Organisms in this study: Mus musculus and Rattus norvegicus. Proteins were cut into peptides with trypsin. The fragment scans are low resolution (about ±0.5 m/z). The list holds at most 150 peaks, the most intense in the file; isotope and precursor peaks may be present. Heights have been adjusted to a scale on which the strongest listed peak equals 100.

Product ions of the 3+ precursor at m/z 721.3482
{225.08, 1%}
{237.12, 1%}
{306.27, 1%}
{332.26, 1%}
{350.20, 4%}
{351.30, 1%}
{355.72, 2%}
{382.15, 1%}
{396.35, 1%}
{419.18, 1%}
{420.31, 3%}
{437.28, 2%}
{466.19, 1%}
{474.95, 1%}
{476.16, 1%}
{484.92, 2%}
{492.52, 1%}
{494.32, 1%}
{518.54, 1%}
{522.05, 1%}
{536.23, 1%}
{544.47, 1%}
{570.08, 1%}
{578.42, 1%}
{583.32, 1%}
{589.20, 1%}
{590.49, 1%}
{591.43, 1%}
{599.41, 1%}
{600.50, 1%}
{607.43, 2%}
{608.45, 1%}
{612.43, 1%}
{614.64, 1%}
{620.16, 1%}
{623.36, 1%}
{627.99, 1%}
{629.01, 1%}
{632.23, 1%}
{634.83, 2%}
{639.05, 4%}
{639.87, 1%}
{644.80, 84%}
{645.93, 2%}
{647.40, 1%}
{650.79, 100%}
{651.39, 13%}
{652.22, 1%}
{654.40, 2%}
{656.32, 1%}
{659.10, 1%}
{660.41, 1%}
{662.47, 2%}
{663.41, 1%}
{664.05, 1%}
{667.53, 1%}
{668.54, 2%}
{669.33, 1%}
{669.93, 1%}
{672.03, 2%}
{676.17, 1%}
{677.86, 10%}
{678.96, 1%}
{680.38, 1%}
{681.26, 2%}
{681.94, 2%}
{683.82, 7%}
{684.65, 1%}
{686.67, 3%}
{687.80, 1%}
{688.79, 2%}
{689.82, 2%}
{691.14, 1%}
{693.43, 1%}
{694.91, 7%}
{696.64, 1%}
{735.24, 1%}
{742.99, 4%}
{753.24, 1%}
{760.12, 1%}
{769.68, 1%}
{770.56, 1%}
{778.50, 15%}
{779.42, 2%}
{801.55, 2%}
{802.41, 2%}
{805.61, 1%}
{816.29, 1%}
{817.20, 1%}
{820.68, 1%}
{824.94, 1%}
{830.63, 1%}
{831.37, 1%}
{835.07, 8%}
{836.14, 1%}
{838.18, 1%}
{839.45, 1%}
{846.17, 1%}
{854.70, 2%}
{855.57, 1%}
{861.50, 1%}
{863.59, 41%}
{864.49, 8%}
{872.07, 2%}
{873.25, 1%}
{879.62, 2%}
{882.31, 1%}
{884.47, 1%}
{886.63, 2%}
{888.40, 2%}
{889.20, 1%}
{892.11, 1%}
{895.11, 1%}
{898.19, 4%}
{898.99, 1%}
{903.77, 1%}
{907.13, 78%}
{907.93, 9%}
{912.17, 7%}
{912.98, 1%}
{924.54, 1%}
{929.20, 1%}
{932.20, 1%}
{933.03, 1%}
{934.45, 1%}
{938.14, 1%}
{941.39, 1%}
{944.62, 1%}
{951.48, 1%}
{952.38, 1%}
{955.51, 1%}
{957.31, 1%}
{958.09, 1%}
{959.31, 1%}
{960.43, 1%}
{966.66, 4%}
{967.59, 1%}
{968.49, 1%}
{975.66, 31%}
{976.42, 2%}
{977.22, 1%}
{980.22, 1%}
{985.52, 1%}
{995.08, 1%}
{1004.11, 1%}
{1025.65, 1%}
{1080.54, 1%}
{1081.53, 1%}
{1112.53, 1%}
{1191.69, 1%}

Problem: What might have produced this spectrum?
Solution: IVHSGLAC(cam)NIEEERYSER, high

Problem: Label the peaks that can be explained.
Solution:
650.79 y16+++
644.80 y16-H2O+++
907.13 y15++
863.59 y14++
975.66 y16++
778.50 y12++
677.86 y17-H2O+++
835.07 y13++
683.82 y17+++
966.66 y16-H2O++
350.20 b3+
742.99 y11++
607.43 b6+
484.92 y7++
608.45 b6+ 13C
351.30 b3+ 13C

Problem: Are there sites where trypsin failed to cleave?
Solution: Missed after R14; count 1.

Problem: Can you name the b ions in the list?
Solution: b3 and b6.